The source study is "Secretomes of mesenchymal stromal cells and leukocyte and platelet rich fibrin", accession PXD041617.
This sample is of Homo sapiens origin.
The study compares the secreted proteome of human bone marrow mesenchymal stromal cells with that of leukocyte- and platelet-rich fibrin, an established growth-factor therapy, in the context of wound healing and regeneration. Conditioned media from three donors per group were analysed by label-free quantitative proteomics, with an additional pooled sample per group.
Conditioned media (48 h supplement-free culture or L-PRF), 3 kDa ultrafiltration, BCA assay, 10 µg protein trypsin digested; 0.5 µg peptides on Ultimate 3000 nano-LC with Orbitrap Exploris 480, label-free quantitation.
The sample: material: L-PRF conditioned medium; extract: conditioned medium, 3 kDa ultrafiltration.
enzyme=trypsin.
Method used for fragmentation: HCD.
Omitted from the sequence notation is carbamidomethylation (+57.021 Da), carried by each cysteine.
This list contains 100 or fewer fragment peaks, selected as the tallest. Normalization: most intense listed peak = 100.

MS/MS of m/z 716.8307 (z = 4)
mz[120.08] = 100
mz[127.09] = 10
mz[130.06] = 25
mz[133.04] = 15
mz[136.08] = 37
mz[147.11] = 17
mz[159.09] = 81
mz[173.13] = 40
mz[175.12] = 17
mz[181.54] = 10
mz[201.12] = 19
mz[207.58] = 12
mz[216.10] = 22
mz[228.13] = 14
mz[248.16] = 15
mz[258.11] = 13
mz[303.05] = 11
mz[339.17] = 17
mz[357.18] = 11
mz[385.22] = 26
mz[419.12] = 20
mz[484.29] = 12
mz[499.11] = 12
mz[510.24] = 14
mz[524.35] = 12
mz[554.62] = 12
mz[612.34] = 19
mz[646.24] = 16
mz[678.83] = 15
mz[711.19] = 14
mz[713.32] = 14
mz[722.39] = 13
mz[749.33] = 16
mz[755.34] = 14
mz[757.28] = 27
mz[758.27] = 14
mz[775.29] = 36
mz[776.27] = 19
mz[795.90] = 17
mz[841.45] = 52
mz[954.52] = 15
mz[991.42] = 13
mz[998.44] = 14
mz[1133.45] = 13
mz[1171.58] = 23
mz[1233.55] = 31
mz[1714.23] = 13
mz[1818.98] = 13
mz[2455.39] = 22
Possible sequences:
#1 QEVCEEFSQQLNSNGCITQQVHTK, 99%
Molecular formula: C117H186N36O44S2
Monoisotopic mass: 2863.2865 Da
Mass error: +2.5 ppm
Explained intensity: 48%
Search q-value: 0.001
Organism: Homo sapiens
Peak identities: 120.08 immonium F, 133.04 immonium C(cam), 147.11 y1, 216.10 SQ internal, 228.13 LN internal, 248.16 y2, 258.11 b2, 339.17 b3-H2O, 357.18 b3, 385.22 y3, 419.12 CEE internal, 484.29 y4, 612.34 y5, 646.24 b5, 722.39 y6-H2O, 757.28 b6-H2O, 758.27 b6-NH3, 775.29 b6, 841.45 y7, 954.52 y8, 1171.58 y10